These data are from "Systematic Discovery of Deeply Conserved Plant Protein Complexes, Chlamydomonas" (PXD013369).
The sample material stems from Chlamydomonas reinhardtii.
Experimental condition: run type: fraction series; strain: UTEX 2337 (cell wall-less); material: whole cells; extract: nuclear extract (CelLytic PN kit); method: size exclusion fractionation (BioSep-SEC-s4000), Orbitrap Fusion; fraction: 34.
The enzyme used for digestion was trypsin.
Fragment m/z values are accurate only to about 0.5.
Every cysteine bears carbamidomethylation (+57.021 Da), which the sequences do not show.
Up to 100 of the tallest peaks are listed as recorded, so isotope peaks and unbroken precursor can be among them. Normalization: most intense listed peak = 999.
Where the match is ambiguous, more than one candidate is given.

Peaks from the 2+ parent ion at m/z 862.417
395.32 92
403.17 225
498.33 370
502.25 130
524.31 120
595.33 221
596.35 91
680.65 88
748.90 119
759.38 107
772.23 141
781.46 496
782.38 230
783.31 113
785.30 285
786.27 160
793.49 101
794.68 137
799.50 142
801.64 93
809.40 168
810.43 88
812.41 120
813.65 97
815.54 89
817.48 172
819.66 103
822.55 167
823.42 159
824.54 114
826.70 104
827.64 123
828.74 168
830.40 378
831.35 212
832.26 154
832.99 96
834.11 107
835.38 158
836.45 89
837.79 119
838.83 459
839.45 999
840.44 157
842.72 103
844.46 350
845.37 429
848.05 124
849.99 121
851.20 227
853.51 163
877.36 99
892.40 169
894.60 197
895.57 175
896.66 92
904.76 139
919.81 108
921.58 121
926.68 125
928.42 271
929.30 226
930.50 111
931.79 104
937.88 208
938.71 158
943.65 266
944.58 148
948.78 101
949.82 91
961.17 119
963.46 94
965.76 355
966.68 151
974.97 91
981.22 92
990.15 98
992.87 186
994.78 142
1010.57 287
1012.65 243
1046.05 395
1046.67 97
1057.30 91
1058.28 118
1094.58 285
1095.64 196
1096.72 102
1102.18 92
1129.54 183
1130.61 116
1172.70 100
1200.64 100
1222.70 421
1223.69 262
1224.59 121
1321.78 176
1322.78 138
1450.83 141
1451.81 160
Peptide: CLEVQEAIWAETFK, probability 99%
Mods: only the fixed ones
Backbone bonds with an ion: 10 of 13
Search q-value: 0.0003
Organism: Chlamydomonas reinhardtii
Measured neutral mass: 1722.819 Da
Residues the ladder does not order: C1-L2, T12-K14
Fragment annotation:
| m/z | ion |
|---|---|
| 395.32 | y3 |
| 403.17 | b3 |
| 502.25 | b4 |
| 524.31 | y4 |
| 595.33 | y5 |
| 596.35 | y5 M+1 |
| 759.38 | b6 |
| 781.46 | y6 |
| 782.38 | y6 M+1 |
| 812.41 | b7-H2O |
| 830.40 | b7 |
| 831.35 | b7 M+1 |
| 853.51 | parent-H2O(2+) |
| 894.60 | y7 |
| 943.65 | b8 |
| 944.58 | b8 M+1 |
| 965.76 | y8 |
| 966.68 | y8 M+1 |
| 1094.58 | y9 |
| 1095.64 | y9 M+1 |
| 1129.54 | b9 |
| 1130.61 | b9 M+1 |
| 1200.64 | b10 |
| 1222.70 | y10 |
| 1223.69 | y10 M+1 |
| 1321.78 | y11 |
| 1322.78 | y11 M+1 |
| 1450.83 | y12 |
| 1451.81 | y12 M+1 |